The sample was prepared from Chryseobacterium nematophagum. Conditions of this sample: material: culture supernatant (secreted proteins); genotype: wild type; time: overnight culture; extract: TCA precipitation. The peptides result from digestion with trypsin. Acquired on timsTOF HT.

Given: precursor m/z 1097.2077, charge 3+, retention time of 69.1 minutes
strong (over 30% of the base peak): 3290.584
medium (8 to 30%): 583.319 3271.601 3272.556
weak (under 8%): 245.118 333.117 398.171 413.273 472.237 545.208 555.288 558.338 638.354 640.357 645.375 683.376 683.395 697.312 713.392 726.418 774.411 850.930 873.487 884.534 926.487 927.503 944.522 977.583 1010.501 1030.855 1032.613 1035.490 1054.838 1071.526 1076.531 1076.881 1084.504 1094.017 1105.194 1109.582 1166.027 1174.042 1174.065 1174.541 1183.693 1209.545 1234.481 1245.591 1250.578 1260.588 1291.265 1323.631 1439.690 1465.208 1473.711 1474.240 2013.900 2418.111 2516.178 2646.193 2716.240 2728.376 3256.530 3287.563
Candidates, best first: {"QTNAM(+15.99)ISNSFIHTFQEFGIYAVESIVNGR": 0.90}
Mods: oxidation on M5
Formula: C146H221N39O46S
Calculated monoisotopic mass: 3288.5874 Da
Error: +4.2 ppm
Backbone bonds with an ion: 8 of 28
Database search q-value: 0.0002
Protein's organism: Chryseobacterium nematophagum
Precursor neutral mass: 3288.601 Da
Fragment ions: y8 (873.487); y9 (944.522); y5 (558.338); b5-NH3 (545.208); y24 (2728.376); b22 (2516.178); y7 (774.411); y6 (645.375); y26++ (1473.711); y9-NH3 (927.503); b4-NH3 (398.171); b18++ (1035.490); y9-H2O (926.487); y26-NH3++ (1465.208)